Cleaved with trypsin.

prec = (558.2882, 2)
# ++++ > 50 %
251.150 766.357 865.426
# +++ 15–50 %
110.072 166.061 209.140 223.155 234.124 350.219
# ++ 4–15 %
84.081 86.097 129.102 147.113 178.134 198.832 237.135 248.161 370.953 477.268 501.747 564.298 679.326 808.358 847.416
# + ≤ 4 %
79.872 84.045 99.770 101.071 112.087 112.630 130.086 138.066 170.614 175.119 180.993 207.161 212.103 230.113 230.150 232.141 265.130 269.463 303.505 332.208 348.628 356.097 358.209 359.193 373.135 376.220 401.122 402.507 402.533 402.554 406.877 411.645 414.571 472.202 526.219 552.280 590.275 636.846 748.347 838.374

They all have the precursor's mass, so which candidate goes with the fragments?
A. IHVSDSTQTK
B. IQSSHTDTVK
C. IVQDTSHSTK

Candidate A. In terms of matched b and y ions, the counts are 12 for A, 2 for B and 3 for C.

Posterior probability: 0.99
Fragment ions: 84.045 -> imm. Q-NH3; 84.081 -> imm. K-NH3; 86.097 -> imm. L/I; 101.071 -> imm. Q; 110.072 -> imm. H; 129.102 -> y1-H2O; 130.086 -> y1-NH3; 147.113 -> y1; 209.140 -> int. HV-CO; 212.103 -> int. TQ-H2O; 223.155 -> a2; 230.113 -> int. TQ; 230.150 -> y2-H2O; 237.135 -> int. HV; 248.161 -> y2; 251.150 -> b2; 332.208 -> b3-H2O; 350.219 -> b3; 358.209 -> y3-H2O; 359.193 -> y3-NH3; 376.220 -> y3; 477.268 -> y4; 501.747 -> y9 2+; 552.280 -> b5; 564.298 -> y5; 679.326 -> y6; 748.347 -> y7-H2O; 766.357 -> y7; 847.416 -> y8-H2O; 865.426 -> y8